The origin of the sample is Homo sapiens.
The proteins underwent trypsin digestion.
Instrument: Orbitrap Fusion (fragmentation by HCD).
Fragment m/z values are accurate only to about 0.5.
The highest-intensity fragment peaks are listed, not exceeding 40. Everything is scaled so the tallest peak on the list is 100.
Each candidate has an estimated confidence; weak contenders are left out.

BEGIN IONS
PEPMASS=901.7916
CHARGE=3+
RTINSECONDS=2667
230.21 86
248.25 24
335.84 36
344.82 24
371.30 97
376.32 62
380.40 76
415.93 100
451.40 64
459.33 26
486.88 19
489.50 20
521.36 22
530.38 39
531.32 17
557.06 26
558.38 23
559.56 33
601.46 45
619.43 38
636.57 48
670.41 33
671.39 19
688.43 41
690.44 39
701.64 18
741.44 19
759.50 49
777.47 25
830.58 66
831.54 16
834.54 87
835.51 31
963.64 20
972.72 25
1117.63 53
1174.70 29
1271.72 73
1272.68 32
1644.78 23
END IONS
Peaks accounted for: 376.32 y(1) +K[TMT6plex] | 619.43 y(4) +GGE | 690.44 y(5) +A | 777.47 y(6) +S | 834.54 y(7) +G | 963.64 y(8) +E | 1117.63 y(10) +PG | 559.56 y(10)^2 | 1174.70 y(11) +G | 1271.72 y(12) +P | 636.57 y(12)^2 | 1644.78 y(17) | 459.33 b(3) +[TMT6plex]-SAA | 230.21 b(3)^2 | 530.38 b(4) +A | 601.46 b(5) +A | 688.43 b(6) +S | 344.82 b(6)^2 | 759.50 b(7) +A | 380.40 b(7)^2 | 830.58 b(8) +A | 415.93 b(8)^2 | 451.40 b(9)^2 +A | 972.72 b(10) +A | 486.88 b(10)^2 | 670.41 b(6)-H2O | 741.44 b(7)-H2O | 531.32 b(4) 13C | 671.39 b(6)-H2O 13C | 831.54 b(8) 13C | 835.51 y(7) 13C | 1272.68 y(12) 13C
Rank 1: [TMT6plex]-SAAAASAAAASAASGSPGPGEGSAGGEK[TMT6plex], very high, 99%
Theoretical neutral mass: 2702.3513 Da; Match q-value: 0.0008; Species: Homo sapiens; Precursor neutral mass: 2702.353 Da; Termini: one end was not made by the enzyme; Residues the ladder does not order: S1-A3, A12-S16, P19-G20, G25-E27